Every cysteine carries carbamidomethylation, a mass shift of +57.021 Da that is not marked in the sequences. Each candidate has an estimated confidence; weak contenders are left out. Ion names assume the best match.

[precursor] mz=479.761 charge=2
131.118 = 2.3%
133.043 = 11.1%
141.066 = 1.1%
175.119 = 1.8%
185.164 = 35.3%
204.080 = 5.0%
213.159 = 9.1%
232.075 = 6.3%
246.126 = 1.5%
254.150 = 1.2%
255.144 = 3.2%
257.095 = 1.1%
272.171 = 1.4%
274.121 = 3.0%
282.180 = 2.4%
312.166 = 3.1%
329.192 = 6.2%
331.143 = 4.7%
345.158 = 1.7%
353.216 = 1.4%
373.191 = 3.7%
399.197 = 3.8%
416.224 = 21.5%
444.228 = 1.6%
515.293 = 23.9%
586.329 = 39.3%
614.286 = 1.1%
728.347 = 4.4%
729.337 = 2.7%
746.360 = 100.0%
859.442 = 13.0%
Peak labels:
- 175.119: y1
- 272.171: y2
- 329.192: y3
- 416.224: y4
- 515.293: y5
- 586.329: y6
- 746.360: y7
- 859.442: y8
- 213.159: b2
- 373.191: b3
- 444.228: b4
- 255.144: y2-NH3
- 312.166: y3-NH3
- 399.197: y4-NH3
- 728.347: y7-H2O
- 729.337: y7-NH3
- 185.164: a2
- 204.080: internal-CA-CO
- 232.075: internal-CA
- 246.126: internal-LC-CO
- 274.121: internal-LC
- 331.143: internal-CAV
- 345.158: internal-LCA
- 133.043: imm C(cam)
Sequence: VLCAVSGPR
Confidence: almost certain
Molecular formula: C40H71N13O12S | Matched intensity: 97% | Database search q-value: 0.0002 | Residues whose order the peaks leave open: none

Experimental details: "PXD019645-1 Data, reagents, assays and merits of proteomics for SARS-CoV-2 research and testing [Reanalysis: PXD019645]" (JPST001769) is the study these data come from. Proteins were cut into peptides with trypsin. Data were collected on Orbitrap Fusion Lumos.